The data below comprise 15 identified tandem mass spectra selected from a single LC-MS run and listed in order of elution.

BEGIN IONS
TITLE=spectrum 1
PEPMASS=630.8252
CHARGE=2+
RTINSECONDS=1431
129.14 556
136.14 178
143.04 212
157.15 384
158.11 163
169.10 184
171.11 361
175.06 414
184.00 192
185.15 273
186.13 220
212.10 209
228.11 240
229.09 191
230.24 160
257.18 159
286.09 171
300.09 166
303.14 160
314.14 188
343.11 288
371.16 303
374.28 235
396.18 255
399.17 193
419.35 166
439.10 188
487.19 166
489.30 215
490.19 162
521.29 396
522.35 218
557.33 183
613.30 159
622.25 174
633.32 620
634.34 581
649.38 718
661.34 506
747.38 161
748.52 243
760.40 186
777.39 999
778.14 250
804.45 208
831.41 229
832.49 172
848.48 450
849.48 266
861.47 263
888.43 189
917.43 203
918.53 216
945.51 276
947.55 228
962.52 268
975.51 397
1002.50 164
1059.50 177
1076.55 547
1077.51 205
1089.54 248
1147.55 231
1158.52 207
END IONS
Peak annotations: y6 (777.39) | y5 (649.38) | y9 (1076.55) | y7 (848.48) | y1 (175.06) | y4 (521.29) | a2 or y1-H2O (157.15) | y8-NH3 (945.51) | b2 (185.15) | y8 (962.52) | y7 iso1 (849.48) | b4-NH3 (396.18) | y3 (374.28) | y10 (1147.55) | y7-NH3 (831.41) | y9 iso1 (1077.51) | y6-NH3 (760.40) | y9-NH3 (1059.50) | y2 (303.14)
Rank 1: IANNAQQFAQR, high
Formula: C53H85N19O17; Precursor error: -1.0 ppm

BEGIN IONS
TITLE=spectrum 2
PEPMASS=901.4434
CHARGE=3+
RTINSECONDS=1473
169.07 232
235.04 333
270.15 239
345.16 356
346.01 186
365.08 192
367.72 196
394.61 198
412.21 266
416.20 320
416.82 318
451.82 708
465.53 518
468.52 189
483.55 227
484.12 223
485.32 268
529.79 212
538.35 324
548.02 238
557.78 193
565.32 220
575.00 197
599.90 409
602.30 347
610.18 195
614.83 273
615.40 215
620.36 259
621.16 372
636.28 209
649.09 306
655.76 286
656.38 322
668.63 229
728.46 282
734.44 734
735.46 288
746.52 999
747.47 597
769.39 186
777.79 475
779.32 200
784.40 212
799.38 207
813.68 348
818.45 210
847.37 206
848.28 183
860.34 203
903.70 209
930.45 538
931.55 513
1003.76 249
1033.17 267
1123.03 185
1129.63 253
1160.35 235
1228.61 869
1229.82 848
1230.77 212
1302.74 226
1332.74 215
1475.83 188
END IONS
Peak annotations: y8 (746.52) | y13 (1228.61) | b8 (734.44) | y8 iso1 (747.47) | b10 (930.45) | b3-H2O (345.16) | b6-H2O (602.30) | b2 (235.04) | b9^2+ (416.20) | y7 (649.09) | b8 iso1 (735.46) | y8-H2O (728.46) | y13^2+ (614.83) | y22-H2O^2+ (1033.17) | b6 (620.36) | b12 (1129.63) | b12^2+ (565.32) | b11^2+ (529.79) | y9-H2O (799.38) | b8^2+ (367.72)
Rank 1: HPQSAVGGPVQASEEPEANAPTTSAAAK, fairly high
Formula: C113H180N34O43; Precursor error: +5.2 ppm

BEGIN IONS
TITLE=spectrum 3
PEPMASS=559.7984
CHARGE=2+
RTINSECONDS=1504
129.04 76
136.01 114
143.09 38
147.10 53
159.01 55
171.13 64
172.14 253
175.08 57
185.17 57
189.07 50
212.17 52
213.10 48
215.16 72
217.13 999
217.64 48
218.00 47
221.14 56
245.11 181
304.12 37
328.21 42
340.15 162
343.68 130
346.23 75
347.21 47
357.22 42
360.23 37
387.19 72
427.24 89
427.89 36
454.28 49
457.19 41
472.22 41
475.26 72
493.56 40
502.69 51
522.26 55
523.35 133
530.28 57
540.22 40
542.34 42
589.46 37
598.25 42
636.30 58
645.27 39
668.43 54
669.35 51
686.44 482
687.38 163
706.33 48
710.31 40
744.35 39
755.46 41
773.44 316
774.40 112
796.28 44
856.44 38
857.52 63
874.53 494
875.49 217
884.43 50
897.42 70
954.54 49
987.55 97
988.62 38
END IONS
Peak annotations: a2 (217.13) | y8 (874.53) | y6 (686.44) | y7 (773.44) | y8 iso1 (875.49) | b2 (245.11) | y6 iso1 (687.38) | y6^2+ (343.68) | y7 iso1 (774.40) | y9 (987.55) | b3 (346.23) | y4 (475.26) | y8-NH3 (857.52) | b5 (530.28) | y6-H2O (668.43) | y1 (147.10) | b9-H2O (954.54) | y3 (347.21) | b3-H2O (328.21) | a7 (744.35) | y8-H2O (856.44) | y9 iso1 (988.62)
Rank 1: MLTSPNQSLK, high
Formula: C47H83N13O16S; Precursor error: +1.9 ppm

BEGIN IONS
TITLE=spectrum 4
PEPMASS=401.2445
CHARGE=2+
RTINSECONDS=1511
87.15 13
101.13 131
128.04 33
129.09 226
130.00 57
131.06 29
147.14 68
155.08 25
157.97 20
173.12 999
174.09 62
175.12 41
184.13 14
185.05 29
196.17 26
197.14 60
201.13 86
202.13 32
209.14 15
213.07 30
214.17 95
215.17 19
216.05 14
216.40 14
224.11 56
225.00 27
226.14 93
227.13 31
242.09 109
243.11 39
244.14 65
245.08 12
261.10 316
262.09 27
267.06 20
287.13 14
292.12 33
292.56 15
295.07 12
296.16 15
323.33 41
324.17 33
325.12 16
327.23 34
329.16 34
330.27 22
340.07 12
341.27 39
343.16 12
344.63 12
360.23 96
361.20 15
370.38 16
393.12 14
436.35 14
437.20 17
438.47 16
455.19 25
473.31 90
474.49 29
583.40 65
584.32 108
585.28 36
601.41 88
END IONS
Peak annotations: a2 (173.12) | y2 (261.10) | y1-H2O (129.09) | y5-NH3 (584.32) | y3 (360.23) | y4 (473.31) | y5 (601.41) | b2 (201.13) | y1 (147.14) | y2-NH3 (244.14) | y5-H2O (583.40) | y5-NH3 iso1 (585.28) | b3 (329.16) | y4 iso1 (474.49) | y3 iso1 (361.20)
Rank 1: SLQLVNK, high
Formula: C35H64N10O11; Precursor error: -1.4 ppm

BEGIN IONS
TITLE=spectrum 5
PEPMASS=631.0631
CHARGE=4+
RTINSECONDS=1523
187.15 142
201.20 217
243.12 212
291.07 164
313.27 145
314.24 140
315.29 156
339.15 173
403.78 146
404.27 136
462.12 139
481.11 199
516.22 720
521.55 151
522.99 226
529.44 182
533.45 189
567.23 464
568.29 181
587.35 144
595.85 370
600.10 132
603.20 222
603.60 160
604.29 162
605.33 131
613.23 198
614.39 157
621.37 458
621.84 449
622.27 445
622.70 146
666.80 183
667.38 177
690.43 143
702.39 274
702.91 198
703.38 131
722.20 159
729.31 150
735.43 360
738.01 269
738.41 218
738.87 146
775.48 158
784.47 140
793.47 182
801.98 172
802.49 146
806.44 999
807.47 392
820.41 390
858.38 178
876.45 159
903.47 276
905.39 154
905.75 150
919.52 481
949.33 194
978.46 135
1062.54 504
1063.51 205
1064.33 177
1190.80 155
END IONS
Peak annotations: b8 (806.44) | y5 (516.22) | y11 (1062.54) | b9 (919.52) | b5 (567.23) | b13-H2O^2+ (621.84) | b8 iso1 (807.47) | b7 (735.43) | y15^2+ (702.39) | y16^2+ (738.01) | a2 (201.20) | y11 iso1 (1063.51) | y14^2+ or b14^2+ (666.80) | b5 iso1 (568.29) | y18^2+ or y9-H2O (858.38) | y17^2+ (801.98) | y3 (291.07) | y9 (876.45) | b8^2+ (403.78) | y7 (690.43) | y2-NH3 (187.15)
Rank 1: DLSHNPAALQAAAAKGEEGSSPQSGK, high
Formula: C104H169N33O40; Precursor error: +1.1 ppm

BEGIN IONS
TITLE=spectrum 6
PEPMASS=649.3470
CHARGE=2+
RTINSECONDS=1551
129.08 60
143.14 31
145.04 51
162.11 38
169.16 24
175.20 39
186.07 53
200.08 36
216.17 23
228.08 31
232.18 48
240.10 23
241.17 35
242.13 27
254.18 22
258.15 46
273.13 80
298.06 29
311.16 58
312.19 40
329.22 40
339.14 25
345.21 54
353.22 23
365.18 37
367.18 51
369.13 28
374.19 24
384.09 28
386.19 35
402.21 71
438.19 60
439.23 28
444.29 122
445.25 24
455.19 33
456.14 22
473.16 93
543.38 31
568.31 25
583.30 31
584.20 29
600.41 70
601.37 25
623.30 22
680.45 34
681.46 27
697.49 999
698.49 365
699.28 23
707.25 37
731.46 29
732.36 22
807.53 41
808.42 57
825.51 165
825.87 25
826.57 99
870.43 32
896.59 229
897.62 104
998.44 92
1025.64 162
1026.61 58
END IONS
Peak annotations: y7 (697.49) | y7 iso1 (698.49) | y9 (896.59) | y8 (825.51) | y10 (1025.64) | y4 (444.29) | y9 iso1 (897.62) | b5 (473.16) | b3 (273.13) | b4 (402.21) | y6 (600.41) | y10 iso1 (1026.61) | y3 (345.21) | b2 (145.04) | y2 (232.18) | y8-H2O (807.53) | y1 (175.20) | b5-H2O (455.19) | y5 (543.38) | b4-H2O (384.09) | a4 (374.19)
Rank 1: SGQEAQPGVVLGR, high
Formula: C54H92N18O19; Precursor error: +0.6 ppm

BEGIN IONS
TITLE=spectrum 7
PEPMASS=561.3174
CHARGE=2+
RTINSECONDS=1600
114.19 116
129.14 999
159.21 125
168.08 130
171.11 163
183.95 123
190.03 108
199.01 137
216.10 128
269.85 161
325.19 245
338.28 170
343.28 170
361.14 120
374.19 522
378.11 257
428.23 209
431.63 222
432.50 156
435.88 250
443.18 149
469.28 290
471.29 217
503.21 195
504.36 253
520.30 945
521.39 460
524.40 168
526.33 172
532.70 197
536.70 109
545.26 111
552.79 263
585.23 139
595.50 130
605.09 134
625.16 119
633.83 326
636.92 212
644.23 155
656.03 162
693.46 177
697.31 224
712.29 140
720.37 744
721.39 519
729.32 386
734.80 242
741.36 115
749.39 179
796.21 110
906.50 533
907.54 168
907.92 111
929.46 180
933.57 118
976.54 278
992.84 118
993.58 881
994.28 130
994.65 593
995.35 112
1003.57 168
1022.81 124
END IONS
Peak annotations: y4 (520.30) | y9 (993.58) | y6 (720.37) | y8 (906.50) | y9-NH3 (976.54) | b5-H2O (471.29) | b9-H2O (929.46) | y8 iso1 (907.54) | b2 (216.10)
Rank 1: KSSVSIPFTR, high
Formula: C50H84N14O15; Precursor error: -3.4 ppm

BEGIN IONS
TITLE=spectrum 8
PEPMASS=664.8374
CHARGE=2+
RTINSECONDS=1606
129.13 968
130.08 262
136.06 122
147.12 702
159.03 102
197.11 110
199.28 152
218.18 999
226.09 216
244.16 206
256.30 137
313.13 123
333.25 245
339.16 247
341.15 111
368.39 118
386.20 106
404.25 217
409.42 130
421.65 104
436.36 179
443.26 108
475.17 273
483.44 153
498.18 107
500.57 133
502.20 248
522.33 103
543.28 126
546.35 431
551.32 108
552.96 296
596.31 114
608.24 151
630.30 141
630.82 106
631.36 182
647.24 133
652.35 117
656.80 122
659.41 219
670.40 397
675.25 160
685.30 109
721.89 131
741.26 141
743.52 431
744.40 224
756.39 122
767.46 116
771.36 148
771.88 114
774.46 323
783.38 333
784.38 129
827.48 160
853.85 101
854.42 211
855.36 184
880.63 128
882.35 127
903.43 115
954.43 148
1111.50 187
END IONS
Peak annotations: y2 (218.18) | y1-H2O (129.13) | y1 (147.12) | y6 (546.35) | b6 (670.40) | b7 (783.38) | y8 (774.46) | y11^2+ (552.96) | y5 (475.17) | y3 (333.25) | y7 (659.41) | y4 (404.25) | b8 (854.42) | b11 (1111.50) | b7 iso1 (784.38) | y8-H2O (756.39) | b6-H2O (652.35) | a2 (197.11) | y4-H2O (386.20)
Rank 1: [Gln->pyro-Glu]-QLSDKDLAAADAK, high
Formula: C56H93N15O22; Precursor error: -1.3 ppm

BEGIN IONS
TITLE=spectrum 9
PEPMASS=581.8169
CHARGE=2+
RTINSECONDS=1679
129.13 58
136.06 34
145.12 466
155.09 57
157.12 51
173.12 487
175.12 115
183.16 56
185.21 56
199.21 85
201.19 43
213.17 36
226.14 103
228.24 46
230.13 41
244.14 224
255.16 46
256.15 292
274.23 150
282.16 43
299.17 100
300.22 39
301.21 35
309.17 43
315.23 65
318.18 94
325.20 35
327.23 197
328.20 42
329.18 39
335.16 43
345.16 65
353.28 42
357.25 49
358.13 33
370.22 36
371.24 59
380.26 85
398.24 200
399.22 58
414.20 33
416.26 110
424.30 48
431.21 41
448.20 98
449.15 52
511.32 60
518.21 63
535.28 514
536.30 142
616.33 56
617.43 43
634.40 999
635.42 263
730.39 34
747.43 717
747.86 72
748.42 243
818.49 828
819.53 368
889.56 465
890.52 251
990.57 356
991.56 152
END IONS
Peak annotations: y5 (634.40) | y7 (818.49) | y6 (747.43) | y4 (535.28) | b2 (173.12) | a2 (145.12) | y8 (889.56) | y7 iso1 (819.53) | y9 (990.57) | b3-H2O (256.15) | y5 iso1 (635.42) | y8 iso1 (890.52) | b5-H2O (398.24) | b4-H2O (327.23) | y9 iso1 (991.56) | b3 (274.23) | y4 iso1 (536.30) | y1 (175.12) | b5 (416.26) | y3 (448.20) | b4 (345.16) | y4-NH3 (518.21) | b6-H2O (511.32) | b5-H2O iso1 (399.22) | b2-H2O (155.09) | y5-H2O (616.33) | y1-H2O (157.12) | y2 (335.16) | y3-NH3 (431.21) | y6-NH3 (730.39)
Rank 1: TATAAIVSLC[Carbamidomethyl]R, high
Formula: C48H87N15O16S; Precursor error: +1.4 ppm

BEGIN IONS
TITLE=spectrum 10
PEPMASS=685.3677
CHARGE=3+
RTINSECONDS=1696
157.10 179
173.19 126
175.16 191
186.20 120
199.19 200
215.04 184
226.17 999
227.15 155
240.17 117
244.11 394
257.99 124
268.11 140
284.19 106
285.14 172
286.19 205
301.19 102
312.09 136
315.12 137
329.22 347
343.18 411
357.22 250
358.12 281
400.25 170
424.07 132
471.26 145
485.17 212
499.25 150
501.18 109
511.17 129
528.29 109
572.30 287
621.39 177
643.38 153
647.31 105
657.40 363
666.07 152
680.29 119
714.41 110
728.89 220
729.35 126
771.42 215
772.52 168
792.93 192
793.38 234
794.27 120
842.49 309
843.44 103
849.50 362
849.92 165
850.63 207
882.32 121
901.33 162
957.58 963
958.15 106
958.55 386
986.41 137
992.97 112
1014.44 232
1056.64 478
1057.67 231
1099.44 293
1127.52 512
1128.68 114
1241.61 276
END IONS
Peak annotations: b3-H2O (226.17) | y10 (957.58) | y12 (1127.52) | y11 (1056.64) | y3 (343.18) | b3 (244.11) | y17^2+ (849.50) | a4 (329.22) | y9 (842.49) | y13 (1241.61) | b4 (357.22) | y16^2+ (793.38) | y11 iso1 (1057.67) | y8 (771.42) | y1 (175.16) | y1-H2O (157.10) | y13^2+ (621.39) | y6 (643.38) | y4 (471.26) | b2 (173.19) | y12 iso1 (1128.68) | y7 (714.41) | y9 iso1 (843.44)
Rank 1: ATAIIEDVNAVDAGATAKPAR, high
Formula: C87H148N26O31; Precursor error: +0.4 ppm

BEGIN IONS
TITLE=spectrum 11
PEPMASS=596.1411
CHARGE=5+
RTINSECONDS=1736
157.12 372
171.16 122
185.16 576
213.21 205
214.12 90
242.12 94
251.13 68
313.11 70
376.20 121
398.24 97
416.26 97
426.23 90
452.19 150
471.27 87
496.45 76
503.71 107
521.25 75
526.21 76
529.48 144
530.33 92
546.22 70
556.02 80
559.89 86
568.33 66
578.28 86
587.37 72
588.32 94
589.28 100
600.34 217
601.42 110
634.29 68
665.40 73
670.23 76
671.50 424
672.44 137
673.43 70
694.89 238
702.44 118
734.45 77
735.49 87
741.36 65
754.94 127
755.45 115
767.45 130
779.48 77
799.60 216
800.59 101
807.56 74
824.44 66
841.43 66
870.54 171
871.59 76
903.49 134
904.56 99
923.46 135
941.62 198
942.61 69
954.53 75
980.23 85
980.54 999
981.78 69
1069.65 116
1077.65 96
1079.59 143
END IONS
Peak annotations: b2 (185.16) | y6 (671.50) | a2 or y1-H2O (157.12) | y5 (600.34) | y7 (799.60) | y9 (941.62) | y8 (870.54) | y4 (529.48) | y6 iso1 (672.44) | y14^2+ (754.94) | y10 (1069.65) | y5 iso1 (601.42) | y14^3+ (503.71) | y7 iso1 (800.59) | y3 (416.26) | y3-H2O (398.24) | y9^2+ or y13^3+ (471.27) | b10^2+ (578.28) | y8 iso1 (871.59) | b17^2+ (954.53) | b3 (313.11) | y9 iso1 (942.61)
Rank 1: ALQNTVLKTWQGKPENVQAAQAALLKR, high
Formula: C132H222N40O38; Precursor error: +0.8 ppm

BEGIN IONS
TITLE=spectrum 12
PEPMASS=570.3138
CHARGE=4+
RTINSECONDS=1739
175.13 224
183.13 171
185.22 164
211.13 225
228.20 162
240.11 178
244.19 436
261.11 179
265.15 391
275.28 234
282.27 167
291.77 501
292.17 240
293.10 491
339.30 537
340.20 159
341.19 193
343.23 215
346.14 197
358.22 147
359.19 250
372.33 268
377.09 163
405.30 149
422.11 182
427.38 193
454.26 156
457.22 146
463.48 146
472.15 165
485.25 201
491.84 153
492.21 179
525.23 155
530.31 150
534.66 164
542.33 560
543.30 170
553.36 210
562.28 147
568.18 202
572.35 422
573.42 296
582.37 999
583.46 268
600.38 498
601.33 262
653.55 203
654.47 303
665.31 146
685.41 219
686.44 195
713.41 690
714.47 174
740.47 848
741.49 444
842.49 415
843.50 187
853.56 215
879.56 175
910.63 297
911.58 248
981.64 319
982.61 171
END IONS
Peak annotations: y5 (582.37) | y7 (740.47) | b7 or b13^2+ (713.41) | y5^2+ (291.77) | b6 (600.38) | y7 iso1 (741.49) | y2 (244.19) | a6 or y11^2+ (572.35) | b8 (842.49) | y10 (981.64) | y9 (910.63) | y3 (372.33) | y5 iso1 (583.46) | b6 iso1 (601.33) | b3 (343.23) | y8 (853.56) | y6 (653.55) | y4 (485.25) | y8^2+ (427.38) | b8 iso1 (843.50) | y10 iso1 (982.61) | b4-H2O (454.26)
Rank 1: KITEAGIEYEYAGLSAPIKPK, high
Formula: C105H168N24O32; Precursor error: +0.2 ppm

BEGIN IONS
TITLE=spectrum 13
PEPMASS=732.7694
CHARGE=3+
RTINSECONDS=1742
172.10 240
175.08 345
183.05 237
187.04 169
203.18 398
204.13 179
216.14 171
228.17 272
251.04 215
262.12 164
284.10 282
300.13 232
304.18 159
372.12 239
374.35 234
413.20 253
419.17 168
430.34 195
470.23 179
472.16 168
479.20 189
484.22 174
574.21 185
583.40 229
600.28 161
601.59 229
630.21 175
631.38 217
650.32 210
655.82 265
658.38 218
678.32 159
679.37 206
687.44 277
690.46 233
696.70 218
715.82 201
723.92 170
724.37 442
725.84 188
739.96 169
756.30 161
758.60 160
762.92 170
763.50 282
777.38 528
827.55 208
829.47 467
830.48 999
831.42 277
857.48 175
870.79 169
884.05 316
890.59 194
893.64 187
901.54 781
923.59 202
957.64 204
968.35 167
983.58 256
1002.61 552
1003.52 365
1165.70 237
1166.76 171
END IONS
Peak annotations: y7 (829.47) | a2 (203.18) | y18^2+ (983.58) | b4-H2O (413.20) | y3 (374.35) | b3-H2O (300.13) | y5-H2O (583.40) | y8 (957.64) | b8 (857.48) | y14^2+ (762.92)
Rank 1: MVSIIKGQGLVIKNNNLNLK, fairly high
Formula: C97H174N28O27S; Precursor error: +1.8 ppm

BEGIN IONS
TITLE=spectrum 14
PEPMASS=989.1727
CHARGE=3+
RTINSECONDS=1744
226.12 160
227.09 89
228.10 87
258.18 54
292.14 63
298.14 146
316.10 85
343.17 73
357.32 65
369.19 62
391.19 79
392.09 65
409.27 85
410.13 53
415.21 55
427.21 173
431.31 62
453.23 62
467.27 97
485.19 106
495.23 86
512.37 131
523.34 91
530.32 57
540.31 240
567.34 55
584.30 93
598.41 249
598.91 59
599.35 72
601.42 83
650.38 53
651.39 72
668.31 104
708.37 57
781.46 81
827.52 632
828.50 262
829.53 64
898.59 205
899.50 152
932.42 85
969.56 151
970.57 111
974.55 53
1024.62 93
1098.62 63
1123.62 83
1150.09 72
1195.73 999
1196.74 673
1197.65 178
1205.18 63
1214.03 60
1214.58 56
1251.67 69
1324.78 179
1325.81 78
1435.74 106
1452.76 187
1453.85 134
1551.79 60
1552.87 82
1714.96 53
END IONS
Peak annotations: y11 (1195.73) | y11 iso1 (1196.74) | y7 (827.52) | y7 iso1 (828.50) | y11^2+ (598.41) | b6 (540.31) | y8 (898.59) | y13 (1452.76) | y12 (1324.78) | b5 (427.21) | y8 iso1 (899.50) | y9 (969.56) | y13 iso1 (1453.85) | y4-H2O or a6 (512.37) | y9 iso1 (970.57) | y13-NH3 (1435.74) | y13^3+ or y9^2+ (485.19) | b7 (668.31) | y5-NH3 (584.30) | b10 (1024.62) | b6-NH3 (523.34) | b5-H2O (409.27) | y5 (601.42) | b11 (1123.62) | b8 (781.46) | y12 iso1 (1325.81) | b7-NH3 (651.39) | y20^2+ (1150.09) | b12 (1251.67) | y10 (1098.62) | y3 (431.31) | y14 (1551.79) | y4 (530.32) | b7-H2O (650.38) | y15 (1714.96)
Rank 1: SGGPQIQIQDVQYVQEPEAAPEAVKQR, high
Formula: C128H205N37O44; Precursor error: +0.7 ppm

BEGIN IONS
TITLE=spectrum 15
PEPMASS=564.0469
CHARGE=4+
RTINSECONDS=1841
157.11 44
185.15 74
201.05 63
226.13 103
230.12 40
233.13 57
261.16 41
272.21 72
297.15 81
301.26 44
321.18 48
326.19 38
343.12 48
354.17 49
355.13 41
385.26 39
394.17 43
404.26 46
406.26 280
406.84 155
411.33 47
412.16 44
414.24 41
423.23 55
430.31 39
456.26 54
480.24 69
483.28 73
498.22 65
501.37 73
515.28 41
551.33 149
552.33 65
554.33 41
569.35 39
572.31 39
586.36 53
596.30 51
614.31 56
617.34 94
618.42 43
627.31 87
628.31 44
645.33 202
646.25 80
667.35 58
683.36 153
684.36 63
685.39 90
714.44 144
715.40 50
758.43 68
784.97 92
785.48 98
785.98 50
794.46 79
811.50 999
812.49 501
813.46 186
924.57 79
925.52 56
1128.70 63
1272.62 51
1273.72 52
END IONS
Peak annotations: y6 (811.50) | y6 iso1 (812.49) | y6^2+ (406.26) | y4 (551.33) | y5 (714.44) | y15^2+ (784.97) | b8 (685.39) | b3-NH3 (297.15) | y6-NH3 (794.46) | y7 (924.57) | b2 (185.15) | y4 iso1 (552.33) | y9 (1128.70) | b8-H2O (667.35) | b7 (614.31) | b5 (456.26) | a7 (586.36) | y11 (1272.62) | b7-H2O (596.30) | y5 iso1 (715.40) | y3 (404.26) | a2 (157.11) | b14-H2O^2+ (554.33) | b4 (385.26)
Rank 1: IAEAATGAPGAAGSGFIPYFTRK, high
Formula: C103H157N27O30; Precursor error: -0.2 ppm

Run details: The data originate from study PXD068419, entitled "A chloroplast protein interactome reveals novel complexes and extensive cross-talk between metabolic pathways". Sample: Chlamydomonas reinhardtii. Affinity purification-mass spectrometry of Venus-3xFLAG-tagged chloroplast proteins in Chlamydomonas reinhardtii was used to map chloroplast protein-protein interactions. Each tagged bait line was purified twice from independently grown cultures, and co-purifying proteins were identified by LC-MS/MS. Experimental condition: material: cells; genotype: expressing Venus-3xFLAG-tagged chloroplast protein; treatment: anti-FLAG affinity purification; medium: TP medium, air bubbling, 150 umol photons m-2 s-1 light; extract: FLAG pull-down eluate, in-gel tryptic digest. Protein digestion was performed with trypsin. Data were collected on Orbitrap Fusion Lumos. The fragment scans are low resolution (about ±0.5 m/z).